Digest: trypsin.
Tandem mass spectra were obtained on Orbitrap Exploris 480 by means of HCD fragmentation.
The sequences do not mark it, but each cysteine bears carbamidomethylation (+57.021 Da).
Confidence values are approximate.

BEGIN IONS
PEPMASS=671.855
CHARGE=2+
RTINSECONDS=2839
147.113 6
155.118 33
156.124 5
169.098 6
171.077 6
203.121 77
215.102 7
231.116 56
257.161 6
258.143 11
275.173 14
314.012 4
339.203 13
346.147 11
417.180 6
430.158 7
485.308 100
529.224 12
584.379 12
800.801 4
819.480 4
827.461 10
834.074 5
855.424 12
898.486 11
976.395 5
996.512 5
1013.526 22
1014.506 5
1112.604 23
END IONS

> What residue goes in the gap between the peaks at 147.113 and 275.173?
Taking the difference yields 128.060, in agreement with glutamine (Q), residue mass 128.059.

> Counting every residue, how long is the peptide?
It has 12 residues.

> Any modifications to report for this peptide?
No, none.

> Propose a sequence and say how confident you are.
VMVDANEVPIQK, probability 0.99

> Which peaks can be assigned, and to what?
y4 = 485.308, a2 = 203.121, b2 = 231.116, y10 = 1112.604, y9 = 1013.526, y2 = 275.173, PIQ internal = 339.203, y5 = 584.379, y2-NH3 = 258.143, y8 = 898.486, y7 = 827.461, DANE internal = 430.158, VD internal = 215.102, MVDA internal = 417.180, y2-H2O = 257.161, y1 = 147.113, y9-NH3 = 996.512

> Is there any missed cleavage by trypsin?
It has none.

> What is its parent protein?
Glycine amidinotransferase, mitochondrial (GATM, P50440), residues 370 to 381.